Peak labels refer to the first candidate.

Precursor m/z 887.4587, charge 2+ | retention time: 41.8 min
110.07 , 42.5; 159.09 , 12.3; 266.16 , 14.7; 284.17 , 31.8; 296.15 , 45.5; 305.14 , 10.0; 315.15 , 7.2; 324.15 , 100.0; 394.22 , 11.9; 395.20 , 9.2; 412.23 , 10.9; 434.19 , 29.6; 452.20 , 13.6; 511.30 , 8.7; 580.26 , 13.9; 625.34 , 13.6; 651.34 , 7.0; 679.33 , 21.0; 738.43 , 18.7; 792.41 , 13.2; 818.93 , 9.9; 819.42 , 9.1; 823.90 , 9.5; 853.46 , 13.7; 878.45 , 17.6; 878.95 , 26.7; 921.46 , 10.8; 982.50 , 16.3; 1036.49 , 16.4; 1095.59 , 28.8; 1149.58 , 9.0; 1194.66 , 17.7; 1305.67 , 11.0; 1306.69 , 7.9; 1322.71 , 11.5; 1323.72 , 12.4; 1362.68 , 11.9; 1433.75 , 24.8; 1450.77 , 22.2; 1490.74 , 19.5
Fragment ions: 284.17 = y2 +HK | 412.23 = y3 +Q | 511.30 = y4 +V | 625.34 = y5 +N | 738.43 = y6 +I | 853.46 = y7 +D | 982.50 = y8 +E | 1095.59 = y9 +L | 1194.66 = y10 +V | 1322.71 = y11 +Q | 1450.77 = y12 +Q | 818.93 = y13^2+ +W | 324.15 = b2 +HW | 452.20 = b3 +Q | 580.26 = b4 +Q | 679.33 = b5 +V | 792.41 = b6 +L | 921.46 = b7 +E | 1036.49 = b8 +D | 1149.58 = b9 +I | 1362.68 = b11 +NV | 1490.74 = b12 +Q | 266.16 = y2-18 | 394.22 = y3-18 | 395.20 = y3-17 | 1433.75 = y12-17 | 434.19 = b3-18 | 296.15 = a2 | 651.34 = a5 | 878.45 = prec-18^2+ | 878.95 = prec-17^2+ | 315.15 = internal WQ | 110.07 = Imm-H | 159.09 = Imm-W | 1323.72 = y11 M+1
Possible peptides: {"HWQQVLEDINVQHK": 0.99}
Modifications: none | Theoretical neutral mass: 1772.8958 Da | Matched intensity: 94% | From protein: Mediator of RNA polymerase II transcription subunit 28 (MED28, Q9H204) | Residues: 138-151 | Organism: Homo sapiens | Precursor neutral mass: 1772.903 Da | Residues the ladder does not order: H13-K14

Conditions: The sample was taken from Homo sapiens. The peptides result from digestion with trypsin. The fragmentation method was HCD.